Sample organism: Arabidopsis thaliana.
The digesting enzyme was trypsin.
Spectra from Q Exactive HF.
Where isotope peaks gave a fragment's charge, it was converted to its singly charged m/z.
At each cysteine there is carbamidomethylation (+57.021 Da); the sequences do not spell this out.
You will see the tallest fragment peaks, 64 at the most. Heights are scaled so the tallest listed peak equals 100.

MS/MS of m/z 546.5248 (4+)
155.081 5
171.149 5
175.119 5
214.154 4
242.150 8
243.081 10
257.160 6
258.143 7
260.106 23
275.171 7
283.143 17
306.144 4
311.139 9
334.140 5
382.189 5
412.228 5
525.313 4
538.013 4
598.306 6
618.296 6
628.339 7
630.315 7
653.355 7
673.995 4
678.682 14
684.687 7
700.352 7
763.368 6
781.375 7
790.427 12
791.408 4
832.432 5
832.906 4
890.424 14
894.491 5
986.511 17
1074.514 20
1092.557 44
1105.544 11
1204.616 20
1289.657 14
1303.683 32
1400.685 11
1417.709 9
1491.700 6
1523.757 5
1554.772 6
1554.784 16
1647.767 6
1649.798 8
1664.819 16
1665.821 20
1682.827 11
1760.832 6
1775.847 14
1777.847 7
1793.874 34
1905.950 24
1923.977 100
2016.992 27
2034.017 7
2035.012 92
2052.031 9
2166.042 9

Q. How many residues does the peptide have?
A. Residues: 17.

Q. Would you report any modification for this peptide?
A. No, there is none to report.

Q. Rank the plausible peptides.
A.
- MQLQQHQLEQEHQLHQK (99%)

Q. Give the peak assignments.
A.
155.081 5 ?
171.149 5 ?
175.119 5 ?
214.154 4 internal QL-28
242.150 8 internal QL
243.081 10 b2-17
257.160 6 y2-18
258.143 7 y2-17
260.106 23 b2
275.171 7 y2
283.143 17 ?
306.144 4 ?
311.139 9 ?
334.140 5 ?
382.189 5 ?
412.228 5 y3
525.313 4 y4
538.013 4 ?
598.306 6 ?
618.296 6 ?
628.339 7 ?
630.315 7 ?
653.355 7 ?
673.995 4 ?
678.682 14 ?
684.687 7 y16(3+)
700.352 7 y11-18(2+)
763.368 6 ?
781.375 7 ?
790.427 12 y6
791.408 4 ?
832.432 5 ?
832.906 4 y13-18(2+)
890.424 14 ?
894.491 5 ?
986.511 17 ?
1074.514 20 ?
1092.557 44 ?
1105.544 11 ?
1204.616 20 ?
1289.657 14 y10
1303.683 32 ?
1400.685 11 y11-17
1417.709 9 y11
1491.700 6 ?
1523.757 5 ?
1554.772 6 y12
1554.784 16 ?
1647.767 6 ?
1649.798 8 ?
1664.819 16 y13-18
1665.821 20 y13-17
1682.827 11 y13
1760.832 6 ?
1775.847 14 ?
1777.847 7 ?
1793.874 34 y14-17
1905.950 24 y15-18
1923.977 100 y15
2016.992 27 ?
2034.017 7 y16-18
2035.012 92 y16-17
2052.031 9 y16
2166.042 9 ?

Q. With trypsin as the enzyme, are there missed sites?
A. Count: 0.

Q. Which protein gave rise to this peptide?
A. GYF domain-containing protein (At1g24300, F4I983), residues 819 to 835 (other genes whose proteins hold it: 4).